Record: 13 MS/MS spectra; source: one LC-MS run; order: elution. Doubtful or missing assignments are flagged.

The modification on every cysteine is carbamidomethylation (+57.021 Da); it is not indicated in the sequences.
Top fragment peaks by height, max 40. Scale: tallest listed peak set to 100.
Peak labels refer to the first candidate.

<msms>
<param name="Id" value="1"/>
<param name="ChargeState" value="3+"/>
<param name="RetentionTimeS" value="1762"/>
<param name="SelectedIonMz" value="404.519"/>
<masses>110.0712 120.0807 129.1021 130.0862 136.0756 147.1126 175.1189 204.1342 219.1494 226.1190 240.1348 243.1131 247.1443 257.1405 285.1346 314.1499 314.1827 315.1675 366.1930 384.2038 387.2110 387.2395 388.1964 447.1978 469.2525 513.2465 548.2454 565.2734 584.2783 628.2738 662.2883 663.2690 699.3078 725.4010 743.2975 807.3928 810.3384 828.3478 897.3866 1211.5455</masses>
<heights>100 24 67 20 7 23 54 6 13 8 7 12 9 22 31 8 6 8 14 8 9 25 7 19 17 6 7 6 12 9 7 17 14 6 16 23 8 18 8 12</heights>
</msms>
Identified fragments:
- 110.0712: Imm-H
- 120.0807: Imm-F
- 129.1021: y1-H2O
- 130.0862: y1-NH3
- 147.1126: y1
- 204.1342: y2
- 219.1494: int. FV-CO
- 247.1443: int. FV
- 257.1405: a2
- 285.1346: b2
- 314.1827: y3-H2O
- 315.1675: y3-NH3
- 366.1930: b3-H2O
- 384.2038: b3
- 469.2525: y4
- 513.2465: b4
- 584.2783: y5
- 628.2738: b5
- 699.3078: y6
- 743.2975: b6
- 810.3384: y7-H2O
- 828.3478: y7
- 1211.5455: precursor
Candidate: HFVEDDHQGK
Assignment confidence: 0.99
Elemental formula: C52H74N16O18
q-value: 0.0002
Neutral mass: 1210.535 Da

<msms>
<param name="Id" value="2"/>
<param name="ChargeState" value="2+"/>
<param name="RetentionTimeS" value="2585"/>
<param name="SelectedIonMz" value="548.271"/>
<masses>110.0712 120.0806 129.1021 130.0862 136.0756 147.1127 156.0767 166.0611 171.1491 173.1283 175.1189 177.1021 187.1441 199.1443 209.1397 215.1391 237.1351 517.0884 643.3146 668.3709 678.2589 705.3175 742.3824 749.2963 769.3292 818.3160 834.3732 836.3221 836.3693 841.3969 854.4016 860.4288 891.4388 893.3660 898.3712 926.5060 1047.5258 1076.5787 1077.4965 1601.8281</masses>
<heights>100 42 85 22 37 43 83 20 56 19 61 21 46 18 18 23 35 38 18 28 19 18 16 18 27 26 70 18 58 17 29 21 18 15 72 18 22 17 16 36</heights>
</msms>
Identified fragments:
- 110.0712: Imm-H
- 120.0806: Imm-F
- 156.0767: y1
- 177.1021: a2
- 237.1351: y2-H2O
- 841.3969: b8
- 891.4388: y8
Candidate: GFNSHNLAVH
Assignment confidence: 0.50
Neutral mass: 1094.527 Da

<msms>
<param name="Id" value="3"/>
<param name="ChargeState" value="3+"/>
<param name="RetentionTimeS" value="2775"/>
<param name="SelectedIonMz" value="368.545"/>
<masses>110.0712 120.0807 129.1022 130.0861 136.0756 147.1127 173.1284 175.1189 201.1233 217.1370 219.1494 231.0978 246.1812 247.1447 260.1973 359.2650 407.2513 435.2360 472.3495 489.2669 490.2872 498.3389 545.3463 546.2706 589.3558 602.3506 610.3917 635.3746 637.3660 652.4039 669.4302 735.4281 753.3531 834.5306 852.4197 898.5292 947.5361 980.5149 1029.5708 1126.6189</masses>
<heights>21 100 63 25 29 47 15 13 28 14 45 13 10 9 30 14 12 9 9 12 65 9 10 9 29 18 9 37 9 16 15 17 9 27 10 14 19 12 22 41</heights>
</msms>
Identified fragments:
- 129.1022: a2
- 136.0756: Imm-Y
- 175.1189: y1
- 435.2360: y3
- 947.5361: y8
- 1029.5708: y9-NH3
Candidate: GVAEALKPYR
Assignment confidence: 0.30
Neutral mass: 1102.613 Da

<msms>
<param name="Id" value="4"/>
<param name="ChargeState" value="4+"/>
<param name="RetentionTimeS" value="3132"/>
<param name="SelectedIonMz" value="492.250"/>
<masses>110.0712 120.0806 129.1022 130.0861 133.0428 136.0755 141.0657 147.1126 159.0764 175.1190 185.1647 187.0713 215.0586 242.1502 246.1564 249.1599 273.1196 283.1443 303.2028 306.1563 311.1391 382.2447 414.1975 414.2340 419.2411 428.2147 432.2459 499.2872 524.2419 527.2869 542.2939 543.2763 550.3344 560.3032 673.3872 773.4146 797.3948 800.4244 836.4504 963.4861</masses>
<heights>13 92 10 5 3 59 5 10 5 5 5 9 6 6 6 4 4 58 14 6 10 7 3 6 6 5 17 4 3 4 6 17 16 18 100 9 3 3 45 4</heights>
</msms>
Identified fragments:
- 110.0712: Imm-H
- 136.0755: Imm-Y
- 175.1190: y1
- 246.1564: y2
- 524.2419: b5
- 800.4244: y7
- 963.4861: y8
Candidate: HTGDIVGSVHYLSPEQAR
Assignment confidence: 0.35
Neutral mass: 1964.971 Da

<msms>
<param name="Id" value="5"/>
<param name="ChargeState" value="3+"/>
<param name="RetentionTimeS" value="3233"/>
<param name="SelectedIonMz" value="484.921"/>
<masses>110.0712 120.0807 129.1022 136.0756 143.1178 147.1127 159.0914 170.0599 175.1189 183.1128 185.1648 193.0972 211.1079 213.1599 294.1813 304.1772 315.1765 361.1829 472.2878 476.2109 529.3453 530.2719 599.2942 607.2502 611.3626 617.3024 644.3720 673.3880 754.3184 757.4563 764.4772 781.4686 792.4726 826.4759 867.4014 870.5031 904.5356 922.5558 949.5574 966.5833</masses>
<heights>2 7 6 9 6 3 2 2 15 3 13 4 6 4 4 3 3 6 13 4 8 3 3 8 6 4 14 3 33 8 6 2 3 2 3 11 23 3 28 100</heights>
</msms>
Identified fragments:
- 120.0807: Imm-F
- 129.1022: y1-H2O
- 136.0756: Imm-Y
- 147.1127: y1
- 304.1772: b2
- 530.2719: b4
- 599.2942: b5-H2O
- 617.3024: b5
- 673.3880: y6
Candidate: RFPESYNEGLLK
Assignment confidence: 0.85
Elemental formula: C66H101N17O20
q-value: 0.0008
Neutral mass: 1451.741 Da

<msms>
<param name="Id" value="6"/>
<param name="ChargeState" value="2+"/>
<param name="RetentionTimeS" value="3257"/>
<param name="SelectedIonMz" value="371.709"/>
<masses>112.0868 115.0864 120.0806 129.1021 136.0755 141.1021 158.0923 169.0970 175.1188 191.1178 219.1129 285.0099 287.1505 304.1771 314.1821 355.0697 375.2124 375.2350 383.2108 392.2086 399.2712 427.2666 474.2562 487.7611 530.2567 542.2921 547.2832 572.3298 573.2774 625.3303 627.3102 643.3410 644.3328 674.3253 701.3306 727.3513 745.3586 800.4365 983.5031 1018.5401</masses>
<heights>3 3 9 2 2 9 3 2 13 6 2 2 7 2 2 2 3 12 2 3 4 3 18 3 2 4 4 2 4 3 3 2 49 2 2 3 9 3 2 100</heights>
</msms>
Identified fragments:
- 530.2567: y5
- 625.3303: b6
- 643.3410: y6
Candidate: VLSSHTV
Assignment confidence: 0.70
Neutral mass: 741.403 Da

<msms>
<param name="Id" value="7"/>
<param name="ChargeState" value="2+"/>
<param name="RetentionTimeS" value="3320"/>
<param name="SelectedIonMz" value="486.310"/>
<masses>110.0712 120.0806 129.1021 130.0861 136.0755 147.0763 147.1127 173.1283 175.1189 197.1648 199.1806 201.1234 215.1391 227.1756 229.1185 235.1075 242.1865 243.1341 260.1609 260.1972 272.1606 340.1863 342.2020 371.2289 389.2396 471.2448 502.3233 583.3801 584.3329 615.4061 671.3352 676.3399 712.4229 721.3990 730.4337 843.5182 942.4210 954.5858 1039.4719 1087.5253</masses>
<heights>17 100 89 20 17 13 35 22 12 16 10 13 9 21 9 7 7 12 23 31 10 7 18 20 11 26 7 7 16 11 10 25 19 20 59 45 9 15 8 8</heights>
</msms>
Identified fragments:
- 129.1021: y1-H2O
- 130.0861: y1-NH3
- 147.1127: y1
- 242.1865: b2
- 260.1972: y2
- 340.1863: b3-NH3
- 342.2020: int. IDL
- 371.2289: y3-H2O
- 389.2396: y3
- 471.2448: int. DLIE
- 502.3233: y4
- 583.3801: b5
- 615.4061: y5
- 712.4229: b6
- 730.4337: y6
- 843.5182: y7
Candidate: KIDLIEIK
Assignment confidence: 0.99
Elemental formula: C45H82N10O13
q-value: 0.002
Neutral mass: 970.605 Da

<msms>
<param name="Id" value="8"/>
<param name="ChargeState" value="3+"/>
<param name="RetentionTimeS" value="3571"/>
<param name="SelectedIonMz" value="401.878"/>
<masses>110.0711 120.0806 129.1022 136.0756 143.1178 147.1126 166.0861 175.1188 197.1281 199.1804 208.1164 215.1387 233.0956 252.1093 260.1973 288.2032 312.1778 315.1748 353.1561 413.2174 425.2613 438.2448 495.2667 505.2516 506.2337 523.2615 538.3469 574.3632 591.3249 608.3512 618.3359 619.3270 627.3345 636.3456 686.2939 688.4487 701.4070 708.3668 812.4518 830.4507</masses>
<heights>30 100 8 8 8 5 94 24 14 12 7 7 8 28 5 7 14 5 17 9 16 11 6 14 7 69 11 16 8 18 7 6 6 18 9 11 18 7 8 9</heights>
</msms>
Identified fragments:
- 110.0711: Imm-H
- 136.0756: Imm-Y
- 175.1188: y1
- 215.1387: a2
- 312.1778: y2
- 425.2613: y3
- 538.3469: y4
- 701.4070: y5
- 830.4507: y6
Candidate: ELMEYLIHR
Assignment confidence: 0.99
Elemental formula: C54H86N14O15S
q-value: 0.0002
Neutral mass: 1202.612 Da

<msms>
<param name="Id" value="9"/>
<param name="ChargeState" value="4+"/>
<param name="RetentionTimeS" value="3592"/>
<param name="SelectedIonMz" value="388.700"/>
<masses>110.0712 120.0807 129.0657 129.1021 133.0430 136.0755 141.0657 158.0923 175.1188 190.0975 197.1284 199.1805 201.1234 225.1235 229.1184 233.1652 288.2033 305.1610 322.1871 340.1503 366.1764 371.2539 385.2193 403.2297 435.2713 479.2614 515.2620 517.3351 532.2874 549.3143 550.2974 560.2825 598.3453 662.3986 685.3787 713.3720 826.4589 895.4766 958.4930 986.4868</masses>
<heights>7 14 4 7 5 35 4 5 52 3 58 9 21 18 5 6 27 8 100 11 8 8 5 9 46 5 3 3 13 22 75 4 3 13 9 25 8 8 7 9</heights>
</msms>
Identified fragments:
- 110.0712: Imm-H
- 133.0430: Imm-C(cam)
- 136.0755: Imm-Y
- 158.0923: y1-NH3
- 175.1188: y1
- 201.1234: a2
- 229.1184: b2
- 288.2033: y2
- 366.1764: b3
- 385.2193: y3-H2O
- 403.2297: y3
- 479.2614: b4
- 685.3787: a6
- 713.3720: b6
- 826.4589: b7
- 958.4930: a8
- 986.4868: b8
Candidate: DIHIPHLCYDIR
Assignment confidence: 0.99
Elemental formula: C69H106N20O19S
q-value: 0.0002
Neutral mass: 1550.771 Da

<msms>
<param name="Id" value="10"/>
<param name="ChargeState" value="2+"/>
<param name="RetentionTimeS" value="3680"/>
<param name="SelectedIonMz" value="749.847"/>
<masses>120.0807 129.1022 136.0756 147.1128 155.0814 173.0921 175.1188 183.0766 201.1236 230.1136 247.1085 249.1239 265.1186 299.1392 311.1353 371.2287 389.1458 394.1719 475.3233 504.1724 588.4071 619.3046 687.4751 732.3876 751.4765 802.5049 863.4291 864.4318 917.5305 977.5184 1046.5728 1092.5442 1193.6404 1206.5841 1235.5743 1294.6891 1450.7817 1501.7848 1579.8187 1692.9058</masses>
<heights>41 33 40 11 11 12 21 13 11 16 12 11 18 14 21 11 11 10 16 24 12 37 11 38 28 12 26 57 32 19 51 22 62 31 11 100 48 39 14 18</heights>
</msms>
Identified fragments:
- 136.0756: Imm-Y
- 175.1188: y1
- 265.1186: a2
- 389.1458: b3-H2O
- 504.1724: b4-H2O
- 619.3046: y5
- 732.3876: y6
- 863.4291: y7
- 864.4318: y7 isotope
Candidate: EYNDLMISEIDR selected as M+1
Assignment confidence: 0.85
Elemental formula: C63H100N16O24S
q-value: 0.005
Neutral mass: 1497.679 Da (M+1 peak)

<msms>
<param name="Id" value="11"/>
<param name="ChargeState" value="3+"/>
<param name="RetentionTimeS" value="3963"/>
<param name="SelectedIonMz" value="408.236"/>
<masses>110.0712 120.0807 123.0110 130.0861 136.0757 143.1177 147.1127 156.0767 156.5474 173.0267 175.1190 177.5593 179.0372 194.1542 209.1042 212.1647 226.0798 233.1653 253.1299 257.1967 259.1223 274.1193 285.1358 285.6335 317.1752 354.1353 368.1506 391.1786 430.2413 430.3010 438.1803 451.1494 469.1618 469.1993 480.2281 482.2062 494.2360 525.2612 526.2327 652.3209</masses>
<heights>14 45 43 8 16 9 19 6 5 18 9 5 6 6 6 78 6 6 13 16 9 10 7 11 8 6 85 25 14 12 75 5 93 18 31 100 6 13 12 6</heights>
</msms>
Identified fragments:
- 110.0712: Imm-H
- 130.0861: y1-NH3
- 147.1127: y1
- 209.1042: b2
- 430.3010: y4
- 494.2360: b5
Candidate: AHLGDWLLGIK
Assignment confidence: 0.55
Neutral mass: 1221.686 Da

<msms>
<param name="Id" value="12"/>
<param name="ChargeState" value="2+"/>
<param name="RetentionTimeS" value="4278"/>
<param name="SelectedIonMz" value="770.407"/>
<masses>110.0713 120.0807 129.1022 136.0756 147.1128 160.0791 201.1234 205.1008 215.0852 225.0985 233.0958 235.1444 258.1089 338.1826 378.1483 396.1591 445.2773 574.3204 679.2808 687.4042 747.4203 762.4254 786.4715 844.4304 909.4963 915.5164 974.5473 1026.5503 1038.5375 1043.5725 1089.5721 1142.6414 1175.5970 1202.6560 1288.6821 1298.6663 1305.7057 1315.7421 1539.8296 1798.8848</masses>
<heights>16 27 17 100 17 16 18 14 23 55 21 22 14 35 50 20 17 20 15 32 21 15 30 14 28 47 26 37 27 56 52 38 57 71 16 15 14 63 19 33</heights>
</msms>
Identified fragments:
- 129.1022: y1-H2O
- 136.0756: Imm-Y
- 147.1128: y1
- 205.1008: a2
- 215.0852: b2-H2O
- 233.0958: b2
- 258.1089: int. QE
- 378.1483: b3-H2O
- 396.1591: b3
- 445.2773: y4
- 574.3204: y5
- 687.4042: y6
- 786.4715: y7
- 915.5164: y8
- 1026.5503: y9-NH3
- 1043.5725: y9
- 1142.6414: y10
- 1288.6821: y11-NH3
- 1305.7057: y11
Candidate: MTYVQEVLEQAVK selected as M+2
Assignment confidence: 0.99
Elemental formula: C68H112N16O22S
Neutral mass: 1538.799 Da (M+2 peak)

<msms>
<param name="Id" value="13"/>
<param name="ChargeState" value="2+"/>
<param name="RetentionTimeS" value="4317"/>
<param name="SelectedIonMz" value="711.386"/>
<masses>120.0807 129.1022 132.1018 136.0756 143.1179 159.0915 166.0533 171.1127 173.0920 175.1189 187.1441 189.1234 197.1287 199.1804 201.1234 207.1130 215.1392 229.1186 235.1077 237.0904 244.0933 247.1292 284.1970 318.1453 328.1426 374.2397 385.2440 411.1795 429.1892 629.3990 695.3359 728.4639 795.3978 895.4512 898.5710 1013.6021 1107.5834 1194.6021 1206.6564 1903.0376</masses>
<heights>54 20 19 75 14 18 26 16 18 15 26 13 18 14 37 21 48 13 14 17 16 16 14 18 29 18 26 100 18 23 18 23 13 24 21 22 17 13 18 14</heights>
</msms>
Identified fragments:
- 120.0807: Imm-F
- 129.1022: y1-H2O
- 244.0933: b3-H2O
- 374.2397: y4
- 629.3990: y7
- 728.4639: y8
- 898.5710: y10
- 1013.6021: y11
Candidate: SSSFDGLVAAIGLGK
Assignment confidence: 0.90
Elemental formula: C63H104N16O21
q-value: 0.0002
Neutral mass: 1420.757 Da

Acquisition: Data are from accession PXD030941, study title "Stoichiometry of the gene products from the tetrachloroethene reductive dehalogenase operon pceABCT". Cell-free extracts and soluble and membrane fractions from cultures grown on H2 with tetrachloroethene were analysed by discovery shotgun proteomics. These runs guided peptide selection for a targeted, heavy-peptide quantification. Protein cleavage by trypsin. The spectra were recorded on Orbitrap Exploris 480.